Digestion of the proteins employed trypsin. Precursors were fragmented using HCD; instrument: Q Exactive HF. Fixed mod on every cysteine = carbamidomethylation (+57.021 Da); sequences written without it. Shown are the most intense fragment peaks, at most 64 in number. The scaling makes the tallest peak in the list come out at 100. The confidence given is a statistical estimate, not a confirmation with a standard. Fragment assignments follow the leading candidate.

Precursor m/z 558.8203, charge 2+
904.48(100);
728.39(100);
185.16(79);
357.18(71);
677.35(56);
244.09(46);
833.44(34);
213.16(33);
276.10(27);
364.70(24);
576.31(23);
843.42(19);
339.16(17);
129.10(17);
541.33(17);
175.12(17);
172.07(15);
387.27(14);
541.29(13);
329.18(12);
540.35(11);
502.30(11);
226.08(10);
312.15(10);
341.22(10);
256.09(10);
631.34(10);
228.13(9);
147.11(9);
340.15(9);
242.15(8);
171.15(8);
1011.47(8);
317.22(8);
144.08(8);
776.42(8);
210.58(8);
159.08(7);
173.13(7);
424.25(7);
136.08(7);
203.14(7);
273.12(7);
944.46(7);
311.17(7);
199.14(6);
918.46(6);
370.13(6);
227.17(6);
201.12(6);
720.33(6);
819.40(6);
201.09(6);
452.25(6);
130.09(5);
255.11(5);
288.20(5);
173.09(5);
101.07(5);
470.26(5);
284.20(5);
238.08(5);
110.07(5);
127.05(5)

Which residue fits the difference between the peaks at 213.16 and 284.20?
Between the peaks lies a gap of 71.04, matching alanine (A), for which the residue mass is 71.04.

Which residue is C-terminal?
That is arginine (R).

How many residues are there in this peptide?
The peptide is 12 residues long.

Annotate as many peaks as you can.
m/z 175.12: y1 +R
m/z 576.31: y6
m/z 677.35: y7 +T
m/z 776.42: y8 +V
m/z 833.44: y9 +G
m/z 904.48: y10 +A
m/z 213.16: b2 +VI
m/z 284.20: b3 +A
m/z 341.22: b4 +G
m/z 541.33: b6 +VT
m/z 185.16: a2
m/z 228.13: int(AGV)
m/z 242.15: int(IAG)
m/z 329.18: int(AGVT)

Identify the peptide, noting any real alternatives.
1) VIAGVTGSVTGR | 0.99

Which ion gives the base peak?
Peak m/z 904.48 -> y10: the last 10 residues (AGVTGSVTGR), charge 1+.

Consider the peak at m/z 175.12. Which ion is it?
The peak at m/z 175.12 is y1: the last residue (R), charge 1+.

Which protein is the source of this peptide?
Aminopeptidase (LOC116307796, A0A6P8J852, Actinia tenebrosa), residues 809 to 820.

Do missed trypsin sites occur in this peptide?
There are none.